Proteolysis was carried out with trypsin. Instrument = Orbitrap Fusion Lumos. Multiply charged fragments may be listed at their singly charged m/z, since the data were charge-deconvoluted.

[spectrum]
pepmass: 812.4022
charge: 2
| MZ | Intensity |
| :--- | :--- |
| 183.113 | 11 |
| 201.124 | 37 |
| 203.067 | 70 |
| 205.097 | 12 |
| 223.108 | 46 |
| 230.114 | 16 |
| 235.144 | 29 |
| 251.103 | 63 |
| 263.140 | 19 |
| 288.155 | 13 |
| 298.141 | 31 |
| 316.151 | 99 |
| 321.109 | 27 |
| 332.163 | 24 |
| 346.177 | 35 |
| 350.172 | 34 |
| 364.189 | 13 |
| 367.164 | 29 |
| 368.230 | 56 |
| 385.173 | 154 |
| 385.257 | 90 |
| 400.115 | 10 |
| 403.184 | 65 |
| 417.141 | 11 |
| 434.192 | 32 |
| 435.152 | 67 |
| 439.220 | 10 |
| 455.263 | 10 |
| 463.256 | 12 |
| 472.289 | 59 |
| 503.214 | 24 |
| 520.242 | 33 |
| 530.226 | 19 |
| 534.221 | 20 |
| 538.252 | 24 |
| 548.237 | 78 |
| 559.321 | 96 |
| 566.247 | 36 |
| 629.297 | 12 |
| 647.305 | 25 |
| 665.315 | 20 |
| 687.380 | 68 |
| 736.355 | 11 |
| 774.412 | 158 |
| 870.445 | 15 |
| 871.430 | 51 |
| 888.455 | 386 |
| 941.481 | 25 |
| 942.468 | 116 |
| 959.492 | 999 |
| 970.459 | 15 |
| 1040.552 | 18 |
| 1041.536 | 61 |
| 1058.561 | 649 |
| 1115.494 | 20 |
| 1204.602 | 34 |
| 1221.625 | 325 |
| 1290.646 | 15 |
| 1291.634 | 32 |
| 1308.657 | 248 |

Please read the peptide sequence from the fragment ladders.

With m/z 812.4022 and charge 2+, the precursor has a neutral mass of 1622.790 Da.

We read the y series from the C-terminus, starting from water plus a proton (19.018):
y ion 385.257: +366.239 = an unassigned stretch
y ion 472.289: +87.032 = S
y ion 559.321: +87.032 = S
y ion 687.380: +128.059 = Q
y ion 774.412: +87.032 = S
y ion 888.455: +114.043 = N
y ion 959.492: +71.037 = A
y ion 1058.561: +99.069 = V
y ion 1221.625: +163.064 = Y
y ion 1308.657: +87.032 = S
Taking the last y ion from MH+ leaves 315.14 = a gap that fits E + W (order open)

b ions, from the N-terminus, starting at a proton (1.007):
b2 203.067: +202.060 = a gap that fits A + M, or C + V, or D + S (order open)
b3 316.151: +113.084 = L/I
b4 403.184: +87.033 = S
b5 566.247: +163.063 = Y
b6 665.315: +99.068 = V
b7 736.355: +71.040 = A

The steps fix <202.060>LSYVANSQSS<366.239>, where a mass stands for residues that they leave open. L is written for L/I.

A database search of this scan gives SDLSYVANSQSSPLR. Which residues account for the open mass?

SD accounts for the 202.060 gap (calc. 202.059).
PLR accounts for the 366.239 gap (calc. 366.238).
The peptide's calculated mass is 1622.790 Da.

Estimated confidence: confident, 99%
Ions assigned: 959.492 = y9, 1058.561 = y10, 888.455 = y8, 1221.625 = y11, 1308.657 = y12, 774.412 = y7, 385.173 = b4-H2O, 942.468 = y9-NH3, 316.151 = b3, 559.321 = y5, 385.257 = y3, 548.237 = b5-H2O, 203.067 = b2, 687.380 = y6, 403.184 = b4, 251.103 = SY internal, 1041.536 = y10-NH3, 472.289 = y4, 368.230 = y3-NH3, 871.430 = y8-NH3, 223.108 = SY-CO internal, 201.124 = LS internal, 566.247 = b5, 346.177 = LSY-H2O internal, 1204.602 = y11-NH3, 350.172 = SYV internal, 1291.634 = y12-NH3, 298.141 = b3-H2O, 235.144 = YV-CO internal, 647.305 = b6-H2O, 941.481 = y9-H2O, 332.163 = SYV-H2O internal, 538.252 = a5, 665.315 = b6, 263.140 = YV internal, 1040.552 = y10-H2O, 1290.646 = y12-H2O, 870.445 = y8-H2O, 288.155 = a3, 364.189 = LSY internal, 463.256 = LSYV internal, 736.355 = b7, 183.113 = LS-H2O internal, 455.263 = y4-NH3